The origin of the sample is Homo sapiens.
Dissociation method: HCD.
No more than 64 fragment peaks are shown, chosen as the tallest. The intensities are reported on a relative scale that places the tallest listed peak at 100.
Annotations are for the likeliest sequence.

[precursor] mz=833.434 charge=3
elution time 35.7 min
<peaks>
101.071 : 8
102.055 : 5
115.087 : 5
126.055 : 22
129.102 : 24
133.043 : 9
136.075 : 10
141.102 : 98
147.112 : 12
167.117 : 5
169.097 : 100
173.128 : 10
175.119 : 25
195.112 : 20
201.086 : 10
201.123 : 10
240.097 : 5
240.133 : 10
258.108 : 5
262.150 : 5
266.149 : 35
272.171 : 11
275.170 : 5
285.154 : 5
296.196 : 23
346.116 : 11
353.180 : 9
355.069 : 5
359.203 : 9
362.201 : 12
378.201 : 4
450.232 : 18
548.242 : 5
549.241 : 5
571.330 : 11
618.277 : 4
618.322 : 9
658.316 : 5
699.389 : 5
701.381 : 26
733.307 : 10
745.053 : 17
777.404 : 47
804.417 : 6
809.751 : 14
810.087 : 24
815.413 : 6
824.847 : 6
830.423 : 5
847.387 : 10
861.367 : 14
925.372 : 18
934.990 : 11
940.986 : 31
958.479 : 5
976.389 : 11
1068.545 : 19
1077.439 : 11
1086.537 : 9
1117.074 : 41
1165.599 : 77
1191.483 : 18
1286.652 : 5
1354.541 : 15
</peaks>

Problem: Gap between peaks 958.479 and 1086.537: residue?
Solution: For a gap of 128.058, the match is glutamine (Q), with residue mass 128.059.

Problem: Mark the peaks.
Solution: [(101.071, "Q immonium"), (102.055, "E immonium"), (129.102, "y1-H2O"), (141.102, "a2"), (147.112, "y1"), (167.117, "PP-CO internal"), (169.097, "b2"), (195.112, "PP internal"), (201.123, "y2-NH3"), (240.097, "QE-H2O internal"), (258.108, "QE internal"), (266.149, "b3"), (275.170, "y3"), (353.180, "PPSA internal"), (362.201, "y4"), (450.232, "PPPSA internal"), (618.322, "b7"), (701.381, "y7"), (745.053, "y22^3"), (777.404, "y23^3"), (809.751, "y24^3"), (810.087, "y24^3 iso1"), (830.423, "y8"), (940.986, "y18^2"), (958.479, "y9"), (1068.545, "y21^2"), (1086.537, "y10"), (1117.074, "y22^2"), (1165.599, "y23^2"), (1286.652, "y12")]

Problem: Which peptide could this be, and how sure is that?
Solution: APPPPSAPPGNKTTVQQEPLESGAK 99%